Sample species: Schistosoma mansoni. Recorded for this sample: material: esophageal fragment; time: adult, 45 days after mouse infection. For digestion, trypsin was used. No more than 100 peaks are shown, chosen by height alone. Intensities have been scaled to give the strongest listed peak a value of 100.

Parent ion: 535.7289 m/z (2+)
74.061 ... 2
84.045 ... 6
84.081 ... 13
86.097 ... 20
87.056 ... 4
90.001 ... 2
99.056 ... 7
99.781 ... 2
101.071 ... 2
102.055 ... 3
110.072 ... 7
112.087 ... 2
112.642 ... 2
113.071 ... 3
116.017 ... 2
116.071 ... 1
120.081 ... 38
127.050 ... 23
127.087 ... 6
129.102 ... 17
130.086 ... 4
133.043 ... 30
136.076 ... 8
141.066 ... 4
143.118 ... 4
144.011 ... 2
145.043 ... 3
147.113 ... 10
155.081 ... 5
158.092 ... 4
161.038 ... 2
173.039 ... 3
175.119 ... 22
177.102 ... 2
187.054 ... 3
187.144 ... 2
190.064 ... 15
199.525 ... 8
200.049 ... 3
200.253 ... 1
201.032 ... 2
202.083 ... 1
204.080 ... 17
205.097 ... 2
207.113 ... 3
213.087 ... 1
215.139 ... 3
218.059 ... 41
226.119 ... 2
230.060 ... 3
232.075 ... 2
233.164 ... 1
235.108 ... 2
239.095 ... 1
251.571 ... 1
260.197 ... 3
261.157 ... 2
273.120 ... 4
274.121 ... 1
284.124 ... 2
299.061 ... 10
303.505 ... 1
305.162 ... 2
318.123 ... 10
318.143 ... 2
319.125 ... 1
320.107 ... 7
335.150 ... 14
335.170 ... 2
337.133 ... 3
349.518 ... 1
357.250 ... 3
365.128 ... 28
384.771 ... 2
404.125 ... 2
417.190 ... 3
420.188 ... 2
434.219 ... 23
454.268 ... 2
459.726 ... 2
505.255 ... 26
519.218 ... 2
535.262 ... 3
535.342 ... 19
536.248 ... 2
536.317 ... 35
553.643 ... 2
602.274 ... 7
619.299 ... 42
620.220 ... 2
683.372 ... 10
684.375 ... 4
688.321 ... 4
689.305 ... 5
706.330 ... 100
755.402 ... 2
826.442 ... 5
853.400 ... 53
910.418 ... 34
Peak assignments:
y1 175.119
y2 335.150
y3 434.219
y4 505.255
y5 619.299
y6 706.330
y7 853.400
y8 910.418
b2 218.059
b3 365.128
y1-NH3 158.092
y2-NH3 318.123
y3-NH3 417.190
y5-NH3 602.274
y6-H2O 688.321
y6-NH3 689.305
b2-H2O 200.049
b6-NH3 620.220
a1 133.043
a2 190.064
a3 337.133
int(GF-CO) 177.102
int(SN) 202.083
int(GF) 205.097
int(FS-CO) 207.113
int(FS) 235.108
int(SNA) 273.120
int(FSNA) 420.188
Imm-N 87.056
Imm-R-NH3 112.087
Imm-F 120.081
int(SNA) isotope 274.121
y2-NH3 isotope 319.125
Sequence: C(+57.02)GFSNAVC(+57.02)R
Certainty: 0.99
Formula: C42H67N15O14S2
Monoisotopic mass: 1069.4433 Da
Error: -0.1 ppm
Explained intensity: 61%
Backbone bonds with an ion: 8 of 8
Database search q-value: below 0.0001
Precursor neutral mass: 1069.443 Da